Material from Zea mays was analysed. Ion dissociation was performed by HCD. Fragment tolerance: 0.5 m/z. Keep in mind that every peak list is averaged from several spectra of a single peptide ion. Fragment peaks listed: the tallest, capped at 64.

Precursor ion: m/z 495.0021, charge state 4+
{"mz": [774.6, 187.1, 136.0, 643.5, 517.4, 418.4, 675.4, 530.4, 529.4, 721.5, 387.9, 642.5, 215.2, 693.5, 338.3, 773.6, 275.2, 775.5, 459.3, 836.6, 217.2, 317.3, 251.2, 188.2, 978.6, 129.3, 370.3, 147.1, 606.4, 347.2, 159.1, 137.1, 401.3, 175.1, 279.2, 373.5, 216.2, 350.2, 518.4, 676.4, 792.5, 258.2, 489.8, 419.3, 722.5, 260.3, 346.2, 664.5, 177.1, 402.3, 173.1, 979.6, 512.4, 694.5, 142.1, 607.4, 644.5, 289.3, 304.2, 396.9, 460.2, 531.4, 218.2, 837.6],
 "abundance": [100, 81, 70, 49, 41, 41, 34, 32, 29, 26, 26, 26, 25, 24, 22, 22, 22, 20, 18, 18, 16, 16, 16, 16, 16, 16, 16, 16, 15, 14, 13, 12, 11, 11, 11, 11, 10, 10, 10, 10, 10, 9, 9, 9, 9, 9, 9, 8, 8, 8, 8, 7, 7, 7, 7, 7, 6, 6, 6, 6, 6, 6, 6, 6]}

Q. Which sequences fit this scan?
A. HHLAFSVADYDGFVTGLK (99%)

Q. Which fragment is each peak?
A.
* 136.0 = Imm-Y
* 147.1 = y1+
* 159.1 = y3++
* 260.3 = y2+
* 275.2 = b2+
* 317.3 = y3+
* 347.2 = b6++
* 370.3 = b3-H2O+
* 396.9 = b7++
* 401.3 = y4-NH3+
* 418.4 = y4+
* 419.3 = y4+ M+1
* 459.3 = b4+
* 460.2 = b4+ M+1
* 489.8 = b9++
* 517.4 = y5+
* 518.4 = y5+ M+1
* 606.4 = b5+
* 607.4 = b5+ M+1
* 664.5 = y6+
* 675.4 = b6-H2O+
* 676.4 = b6-H2O+ M+1
* 693.5 = b6+
* 694.5 = b6+ M+1
* 721.5 = y7+
* 722.5 = y7+ M+1
* 774.6 = b7-H2O+
* 775.5 = b7-H2O+ M+1
* 792.5 = b7+
* 836.6 = y8+
* 837.6 = y8+ M+1
* 978.6 = b9+
* 979.6 = b9+ M+1

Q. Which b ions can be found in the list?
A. b2, b4, b5, b6, b7 and b9.

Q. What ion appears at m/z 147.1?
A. m/z: 147.1 | Ion: y1+ | Description: the last residue (K), charge 1+

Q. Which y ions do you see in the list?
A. y1, y2, y3, y4, y5, y6, y7 and y8.